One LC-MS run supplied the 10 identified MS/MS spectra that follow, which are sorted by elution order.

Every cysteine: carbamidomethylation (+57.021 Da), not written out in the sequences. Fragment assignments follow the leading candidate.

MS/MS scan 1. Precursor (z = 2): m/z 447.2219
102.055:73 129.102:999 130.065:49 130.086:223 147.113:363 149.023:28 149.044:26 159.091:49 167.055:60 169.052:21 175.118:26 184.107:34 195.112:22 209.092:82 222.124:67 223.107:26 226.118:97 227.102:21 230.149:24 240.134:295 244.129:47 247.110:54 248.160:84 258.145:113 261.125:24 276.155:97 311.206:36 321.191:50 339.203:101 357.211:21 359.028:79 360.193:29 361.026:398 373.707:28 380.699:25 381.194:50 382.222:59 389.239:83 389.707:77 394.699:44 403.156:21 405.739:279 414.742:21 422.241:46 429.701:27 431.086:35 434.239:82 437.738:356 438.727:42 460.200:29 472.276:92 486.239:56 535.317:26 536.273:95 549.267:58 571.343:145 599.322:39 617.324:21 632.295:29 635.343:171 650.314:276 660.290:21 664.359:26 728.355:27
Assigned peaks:
y1 +K	147.113
y2 +T	248.160
y3 +W	434.239
y4 +D	549.267
y5 +T	650.314
y6²⁺ +K	389.707
b2 +DK	244.129
b4 +TD	460.200
y1-H2O	129.102
y1-NH3	130.086
y2-H2O	230.149
y6-H2O²⁺	380.699
y6-NH3²⁺	381.194
b2-H2O	226.118
b2-NH3	227.102
imm W	159.091
Sequences that fit:
#1 DKTDWTK | 99%
Monoisotopic mass: 892.4290 Da
Matched intensity: 41%
Residues the ladder does not order: none
Apparently also in the isolation window: EKVM[Oxidation]IEK (2+, m/z 446.74): b2 258.145, y2 276.155, b3 357.211, y3 389.239, y4 536.273, y5 635.343

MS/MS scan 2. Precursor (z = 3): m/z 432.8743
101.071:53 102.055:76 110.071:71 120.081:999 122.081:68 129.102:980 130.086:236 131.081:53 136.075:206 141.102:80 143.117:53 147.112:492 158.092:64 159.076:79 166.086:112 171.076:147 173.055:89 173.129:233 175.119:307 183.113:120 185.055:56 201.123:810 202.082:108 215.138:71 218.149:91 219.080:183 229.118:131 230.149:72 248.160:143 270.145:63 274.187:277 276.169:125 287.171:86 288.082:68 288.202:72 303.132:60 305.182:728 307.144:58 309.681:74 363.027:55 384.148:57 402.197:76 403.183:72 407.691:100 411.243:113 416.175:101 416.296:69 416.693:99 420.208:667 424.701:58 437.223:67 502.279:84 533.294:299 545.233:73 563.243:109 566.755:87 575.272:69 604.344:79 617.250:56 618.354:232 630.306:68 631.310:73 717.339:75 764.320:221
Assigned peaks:
y1 +K	147.112
y2 +T	248.160
y3 +G	305.182
y4 +D	420.208
y5 +L	533.294
y11²⁺	575.272
b2 +FK	276.169
b5 +DGD	563.243
b7 +SN	764.320
y1-H2O	129.102
y1-NH3	130.086
y2-H2O	230.149
y3-H2O	287.171
y4-H2O	402.197
y4-NH3	403.183
y6-NH3	630.306
y7-NH3	717.339
b5-H2O	545.233
int GT-CO	131.081
int GT	159.076
int DG	173.055
int LD-CO	201.123
int SN	202.082
int LD	229.118
int DGD	288.082
int KDGD	416.175
imm F	120.081
Sequences that fit:
#1 FKDGDSNLDGTK | 99%
Monoisotopic mass: 1295.5994 Da
Matched intensity: 65%
Residues the ladder does not order: D3-D5, S6-N7

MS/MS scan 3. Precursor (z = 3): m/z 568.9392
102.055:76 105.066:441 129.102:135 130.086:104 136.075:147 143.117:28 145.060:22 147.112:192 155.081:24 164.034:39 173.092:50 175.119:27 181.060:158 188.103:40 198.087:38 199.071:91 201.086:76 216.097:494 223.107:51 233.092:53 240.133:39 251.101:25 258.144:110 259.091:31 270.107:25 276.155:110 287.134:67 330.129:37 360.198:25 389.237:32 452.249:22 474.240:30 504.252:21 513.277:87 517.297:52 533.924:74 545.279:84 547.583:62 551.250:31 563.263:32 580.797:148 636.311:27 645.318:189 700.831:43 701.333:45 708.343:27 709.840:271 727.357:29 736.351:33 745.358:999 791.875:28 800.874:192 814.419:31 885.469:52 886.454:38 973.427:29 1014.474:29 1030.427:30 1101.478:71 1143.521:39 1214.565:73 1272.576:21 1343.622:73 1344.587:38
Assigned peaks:
y1 +K	147.112
y2 +E	276.155
y3 +L	389.237
y5 +GA	517.297
y8²⁺ +RTE	452.249
y10²⁺ +GE	545.279
y11²⁺ +A	580.797
y12²⁺ +E	645.318
y13²⁺ +E	709.840
y14²⁺ +A	745.358
b2 +SQ	216.097
b3 +A	287.134
y1-H2O	129.102
y1-NH3	130.086
y2-H2O	258.144
y8-H2O	885.469
y8-NH3	886.454
y12-H2O²⁺	636.311
y13-H2O²⁺	700.831
y13-NH3²⁺	701.333
y14-H2O²⁺	736.351
y15-NH3²⁺	800.874
b2-H2O	198.087
b2-NH3	199.071
b3-NH3	270.107
a2	188.103
precursor-NH3³⁺	563.263
int AE-CO	173.092
int AE	201.086
int EE	259.091
int AEE	330.129
imm E	102.055
Sequences that fit:
#1 SQAEEAGERTEGALEK | 99%
Monoisotopic mass: 1703.7962 Da
Matched intensity: 67%
Organism: Marchantia polymorpha
Residues the ladder does not order: S1-Q2, G7-E8, R9-E11, G12-A13

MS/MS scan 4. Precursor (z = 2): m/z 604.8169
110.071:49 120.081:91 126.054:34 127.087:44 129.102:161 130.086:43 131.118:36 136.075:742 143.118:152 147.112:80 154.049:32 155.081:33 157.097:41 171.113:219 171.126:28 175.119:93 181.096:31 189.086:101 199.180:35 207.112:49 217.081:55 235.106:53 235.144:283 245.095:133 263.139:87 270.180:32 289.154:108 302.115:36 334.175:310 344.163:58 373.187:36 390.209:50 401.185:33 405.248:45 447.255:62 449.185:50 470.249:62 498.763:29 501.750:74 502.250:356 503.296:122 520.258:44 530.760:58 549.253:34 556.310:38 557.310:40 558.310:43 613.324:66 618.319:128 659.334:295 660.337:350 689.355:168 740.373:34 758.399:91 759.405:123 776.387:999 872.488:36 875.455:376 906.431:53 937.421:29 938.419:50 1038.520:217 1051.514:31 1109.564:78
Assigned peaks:
y1 +R	175.119
y3 +TN	390.209
y4 +L	503.296
y5 +D	618.319
y6 +A	689.355
y7 +S	776.387
y8 +V	875.455
y9 +Y	1038.520
y10 +A	1109.564
b2 +VA	171.113
b3 +Y	334.175
y3-NH3	373.187
a2	143.118
int AY-CO	207.112
int AY	235.106
int YV-CO	235.144
int YV	263.139
imm Y	136.075
Sequences that fit:
#1 VAYVSADLTNR | 99%
Monoisotopic mass: 1207.6197 Da
Matched intensity: 55%
Organism: Marchantia polymorpha
Residues the ladder does not order: T9-N10

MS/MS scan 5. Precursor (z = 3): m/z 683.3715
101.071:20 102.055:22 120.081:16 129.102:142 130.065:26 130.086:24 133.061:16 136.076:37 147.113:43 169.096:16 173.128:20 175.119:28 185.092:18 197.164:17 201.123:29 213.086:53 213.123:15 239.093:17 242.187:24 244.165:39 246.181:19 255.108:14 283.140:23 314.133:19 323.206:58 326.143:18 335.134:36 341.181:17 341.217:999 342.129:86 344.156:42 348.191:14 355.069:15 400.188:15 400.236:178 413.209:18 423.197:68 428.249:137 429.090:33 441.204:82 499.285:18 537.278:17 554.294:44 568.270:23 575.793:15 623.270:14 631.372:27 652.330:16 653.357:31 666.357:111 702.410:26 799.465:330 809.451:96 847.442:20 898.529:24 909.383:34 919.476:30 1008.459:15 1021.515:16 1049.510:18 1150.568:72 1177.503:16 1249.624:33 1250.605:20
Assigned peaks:
y1 +K	147.113
y2 +V	246.181
y6	631.372
y7 +A	702.410
y8 +P	799.465
y8²⁺	400.236
y9 +V	898.529
b2 +KI	242.187
b8	809.451
b10 +PD	1021.515
b11 +E	1150.568
b11²⁺	575.793
b12 +V	1249.624
y1-H2O	129.102
y1-NH3	130.086
int PAN	283.140
int PDE	342.129
int ANSA	344.156
int PANSAL	554.294
int PSQSPA	568.270
imm Q	101.071
imm E	102.055
Sequences that fit:
#1 KIPSQSPAPDEVPANSALVK | 90%
Monoisotopic mass: 2047.0950 Da
Matched intensity: 37%
Organism: Marchantia polymorpha
Residues the ladder does not order: K1-I2, P3-A8, P9-D10, N15-L18

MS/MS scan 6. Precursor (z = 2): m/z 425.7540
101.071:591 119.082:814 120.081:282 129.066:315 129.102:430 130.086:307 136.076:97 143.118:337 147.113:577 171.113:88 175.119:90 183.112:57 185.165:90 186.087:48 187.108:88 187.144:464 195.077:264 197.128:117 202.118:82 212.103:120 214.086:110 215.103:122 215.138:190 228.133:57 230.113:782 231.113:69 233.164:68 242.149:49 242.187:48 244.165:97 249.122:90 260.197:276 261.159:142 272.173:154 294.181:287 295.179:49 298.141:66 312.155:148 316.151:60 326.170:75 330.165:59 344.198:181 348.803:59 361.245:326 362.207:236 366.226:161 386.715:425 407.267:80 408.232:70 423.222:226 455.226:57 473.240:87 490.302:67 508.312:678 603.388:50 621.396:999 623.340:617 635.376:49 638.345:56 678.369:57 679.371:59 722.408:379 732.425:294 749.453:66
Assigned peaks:
y1 +K	147.113
y2 +L	260.197
y3 +T	361.245
y4 +F	508.312
y5 +I	621.396
y6 +Q	749.453
b2 +TQ	230.113
y1-H2O	129.102
y1-NH3	130.086
y2-H2O	242.187
y4-H2O	490.302
y5-H2O	603.388
y6-NH3	732.425
y6-H2O²⁺	366.226
b2-H2O	212.103
b3-NH3	326.170
b4-NH3	473.240
a2	202.118
int IFT-H2O	344.198
int IFT	362.207
imm Q	101.071
imm F	120.081
Sequences that fit:
#1 TQIFTLK | 99%
Monoisotopic mass: 849.4960 Da
Matched intensity: 50%
Organism: Marchantia polymorpha
Residues the ladder does not order: none

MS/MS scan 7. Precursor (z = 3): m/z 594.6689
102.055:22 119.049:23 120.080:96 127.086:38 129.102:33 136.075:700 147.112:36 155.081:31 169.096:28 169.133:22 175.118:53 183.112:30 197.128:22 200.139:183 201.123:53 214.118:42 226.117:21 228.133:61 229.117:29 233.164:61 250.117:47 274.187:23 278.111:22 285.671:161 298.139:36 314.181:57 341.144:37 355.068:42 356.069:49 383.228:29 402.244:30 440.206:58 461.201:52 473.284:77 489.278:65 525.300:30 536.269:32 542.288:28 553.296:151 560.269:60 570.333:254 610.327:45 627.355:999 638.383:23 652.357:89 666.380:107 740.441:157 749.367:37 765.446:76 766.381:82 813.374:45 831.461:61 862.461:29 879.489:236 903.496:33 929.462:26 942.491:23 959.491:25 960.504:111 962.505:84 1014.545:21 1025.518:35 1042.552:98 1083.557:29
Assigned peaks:
y1 +R	175.118
y2 +V	274.187
y3 +Q	402.244
y4 +A	473.284
y5 +P	570.333
y5²⁺	285.671
y6 +G	627.355
y6²⁺	314.181
y7 +I	740.441
y8 +Y	903.496
b5	553.296
b6 +L	666.380
b7 +V	765.446
b8 +N	879.489
b9 +Y	1042.552
y6-NH3	610.327
b5-NH3	536.269
b8-NH3	862.461
b9-NH3	1025.518
a5	525.300
a6	638.383
int GP-CO	127.086
int GP	155.081
int PA	169.096
int QV-CO	200.139
int NV	214.118
int GPA	226.117
int QV	228.133
int NY-CO	250.117
int NY	278.111
int PEN	341.144
imm E	102.055
imm Y	136.075
Sequences that fit:
#1 IPENVLVNYIGPAQVR | 99%
Monoisotopic mass: 1780.9836 Da
Matched intensity: 73%
Residues the ladder does not order: I1-V5

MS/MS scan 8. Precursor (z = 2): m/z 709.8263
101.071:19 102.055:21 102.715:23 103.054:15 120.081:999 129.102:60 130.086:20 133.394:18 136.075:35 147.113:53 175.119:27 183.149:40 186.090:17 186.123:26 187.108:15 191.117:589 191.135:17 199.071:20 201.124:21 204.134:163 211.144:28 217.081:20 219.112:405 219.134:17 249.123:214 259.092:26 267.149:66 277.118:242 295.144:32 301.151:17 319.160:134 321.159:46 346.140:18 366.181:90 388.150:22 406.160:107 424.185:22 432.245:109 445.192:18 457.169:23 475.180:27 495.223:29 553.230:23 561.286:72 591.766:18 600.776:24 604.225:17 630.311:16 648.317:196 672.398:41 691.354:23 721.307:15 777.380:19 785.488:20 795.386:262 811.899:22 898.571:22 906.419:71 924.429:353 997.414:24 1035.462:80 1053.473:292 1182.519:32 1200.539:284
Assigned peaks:
y1 +K	147.113
y2 +G	204.134
y3 +D	319.160
y4 +L	432.245
y5 +E	561.286
y6 +S	648.317
y7 +F	795.386
y8 +E	924.429
y9 +E	1053.473
y10 +F	1200.539
y10²⁺	600.776
b2 +AF	219.112
b3 +F	366.181
b4 +E	495.223
y1-H2O	129.102
y1-NH3	130.086
y2-H2O	186.123
y2-NH3	187.108
y3-H2O	301.151
y6-H2O	630.311
y7-H2O	777.380
y8-H2O	906.419
y9-H2O	1035.462
y10-H2O	1182.519
y10-H2O²⁺	591.766
a2	191.117
int SE-H2O	199.071
int SE	217.081
int FE-CO	249.123
int EE	259.092
int FF-CO	267.149
int FE	277.118
int FF	295.144
int FEE-H2O	388.150
int FEE	406.160
int FFE	424.185
int SELD	445.192
int FFEE	553.230
imm E	102.055
imm F	120.081
Sequences that fit:
#1 AFFEEFSELDGK | 99%
Monoisotopic mass: 1417.6402 Da
Matched intensity: 90%
Organism: Marchantia polymorpha
Residues the ladder does not order: A1-F2

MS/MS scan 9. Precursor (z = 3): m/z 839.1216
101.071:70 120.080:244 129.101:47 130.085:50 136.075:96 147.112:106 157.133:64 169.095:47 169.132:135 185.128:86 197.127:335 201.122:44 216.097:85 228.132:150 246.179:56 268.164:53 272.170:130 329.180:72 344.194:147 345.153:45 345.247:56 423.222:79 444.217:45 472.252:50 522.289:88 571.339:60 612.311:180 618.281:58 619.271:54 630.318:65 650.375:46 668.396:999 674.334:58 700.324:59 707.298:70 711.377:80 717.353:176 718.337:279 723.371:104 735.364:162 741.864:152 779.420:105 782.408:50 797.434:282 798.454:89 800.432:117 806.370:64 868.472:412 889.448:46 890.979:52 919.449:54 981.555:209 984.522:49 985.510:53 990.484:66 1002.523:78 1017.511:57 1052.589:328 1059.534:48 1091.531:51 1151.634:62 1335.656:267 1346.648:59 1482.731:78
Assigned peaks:
y1 +K	147.112
y2 +V	246.179
y3 +V	345.247
y5 +PE	571.339
y6 +P	668.396
y7 +E	797.434
y8 +A	868.472
y9 +L	981.555
y10 +A	1052.589
y18²⁺	890.979
b2 +LN	228.132
b3 +T	329.180
b7	735.364
b10 +PAV	1002.523
b11 +G	1059.534
y1-H2O	129.101
y1-NH3	130.085
y6-H2O	650.375
y7-H2O	779.420
b6-H2O	618.281
b6-NH3	619.271
b7-H2O	717.353
b7-NH3	718.337
int AL-CO	157.133
int PA	169.095
int VP-CO	169.132
int AL	185.128
int VP	197.127
int TV	201.122
int NT	216.097
int VPA	268.164
int PPEV	423.222
int PAVGF	472.252
int PPEVV	522.289
imm F	120.080
imm Y	136.075
Sequences that fit:
#1 LNTGSYVPAVGFGTVALAEPPEVVK | 99%
Monoisotopic mass: 2514.3370 Da
Matched intensity: 69%
Organism: Marchantia polymorpha
Residues the ladder does not order: L1-N2, G4-V7, P8-V10, F12-V15, P21-E22

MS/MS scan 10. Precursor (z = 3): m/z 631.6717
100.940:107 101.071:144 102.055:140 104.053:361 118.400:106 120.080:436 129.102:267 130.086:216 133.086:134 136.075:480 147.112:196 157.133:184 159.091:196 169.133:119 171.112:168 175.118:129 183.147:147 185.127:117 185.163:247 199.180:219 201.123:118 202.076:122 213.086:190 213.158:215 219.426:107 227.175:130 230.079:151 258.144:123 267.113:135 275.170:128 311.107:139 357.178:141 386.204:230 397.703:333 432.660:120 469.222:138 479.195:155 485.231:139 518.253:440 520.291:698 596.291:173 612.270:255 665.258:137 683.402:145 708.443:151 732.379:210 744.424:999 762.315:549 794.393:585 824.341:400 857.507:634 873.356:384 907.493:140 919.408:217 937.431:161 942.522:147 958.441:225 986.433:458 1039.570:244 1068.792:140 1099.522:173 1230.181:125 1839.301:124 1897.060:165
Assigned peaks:
y1 +K	147.112
y2 +Q	275.170
y4 +DQ	518.253
y6 +II	744.424
y7 +I	857.507
b2 +YM[Oxidation]	311.107
b5 +TSL	612.270
b7 +PD	824.341
b8 +I	937.431
y1-H2O	129.102
y1-NH3	130.086
y2-NH3	258.144
y3-NH3	386.204
b8-H2O	919.408
int IDQ	357.178
int IDQQ	485.231
imm Q	101.071
imm M	104.053
imm Y	136.075
Sequences that fit:
#1 YM[Oxidation]TSLPDIVIIIDQQK | 99%
Monoisotopic mass: 1891.9965 Da
Matched intensity: 38%
Organism: Marchantia polymorpha
Residues the ladder does not order: Y1-M2, T3-L5, P6-D7, D13-Q14

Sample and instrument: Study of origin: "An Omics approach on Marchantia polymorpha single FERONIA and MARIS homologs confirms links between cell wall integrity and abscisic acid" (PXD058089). The sample material stems from Marchantia polymorpha. Sample details: run type: fraction series; material: thallus with rhizoids; pooled conditions: Tak-1, Tak-2, Mpfer-1, Mpmri-1; extract: strong cation exchange fractionation; fraction: SCX fraction 6. The digesting enzyme was trypsin. Tandem mass spectra were obtained on Q Exactive Plus by means of HCD fragmentation.